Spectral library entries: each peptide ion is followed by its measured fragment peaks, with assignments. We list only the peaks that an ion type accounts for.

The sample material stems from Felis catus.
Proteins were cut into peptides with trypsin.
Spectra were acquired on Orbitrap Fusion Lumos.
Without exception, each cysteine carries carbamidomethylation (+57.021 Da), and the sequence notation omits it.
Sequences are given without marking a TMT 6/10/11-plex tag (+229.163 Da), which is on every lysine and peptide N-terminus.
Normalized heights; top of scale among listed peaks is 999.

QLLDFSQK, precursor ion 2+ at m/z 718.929
1079.623|357[y7] 1061.585|66[b7] 966.546|248[y6]
933.530|87[b6] 853.461|273[y5] 846.492|178[b5]
738.435|450[y4] 710.421|224[prec-NH3 2+] 699.425|596[b4]
591.366|207[y3] 584.397|206[b3] 504.336|114[y2]
471.313|461[b2] 443.319|65[a2] 376.276|590[y1]
358.229|578[b1] 330.234|158[a1] 230.170|999[cleaved tag]
120.080|122[imm. F]
P(correct): 99%

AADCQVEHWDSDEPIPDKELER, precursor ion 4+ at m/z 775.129
1325.757|178[y9] 1140.521|211[b8] 1115.620|622[y7]
1048.017|198[y15 2+] 1003.469|999[b7] 979.486|981[y14 2+]
975.472|186[a7] 903.542|134[y5] 886.869|454[b13 2+]
886.447|954[y13 2+] 874.429|447[b6] 846.427|211[a6]
828.933|556[y12 2+] 822.350|515[b12 2+] 785.412|163[y11 2+]
727.905|527[y10 2+] 721.321|326[b10 2+] 718.900|289[y10-H2O 2+]
699.015|268[y15 3+] 663.811|137[b9 2+] 663.383|794[y9 2+]
647.302|265[b4] 570.769|675[b8 2+] 558.313|252[y7 2+]
487.271|436[b3] 452.276|626[y5 2+] 301.206|142[b1]
267.108|160[internal-EH] 249.097|128[internal-EH-H2O] 230.170|401[cleaved tag]
175.118|434[y1] 110.071|926[imm. H]
P(correct): 99%

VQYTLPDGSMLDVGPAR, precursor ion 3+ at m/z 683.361
1214.578|620[y12] 1196.563|116[y12-H2O] 1172.609|91[b9-H2O]
1117.525|310[y11] 1002.500|451[y10] 945.480|161[y9]
858.447|192[y8] 834.489|754[b5] 816.479|196[b5-H2O]
806.490|198[a5] 727.407|469[y7] 721.406|999[b4]
703.394|603[b4-H2O] 693.411|112[a4] 620.358|461[b3]
614.323|419[y6] 607.794|138[y12 2+] 592.365|82[a3]
499.297|757[y5] 457.296|564[b2] 400.229|414[y4]
383.202|94[y4-NH3] 357.139|142[internal-PDGS] 343.208|94[y3]
329.238|323[b1] 326.182|76[y3-NH3] 301.243|105[a1]
270.107|193[internal-PDG] 230.169|873[cleaved tag] 213.086|248[internal-PD]
185.091|94[internal-PD-CO] 175.118|165[y1] 136.075|217[imm. Y]
104.052|111[imm. M]
P(correct): 99%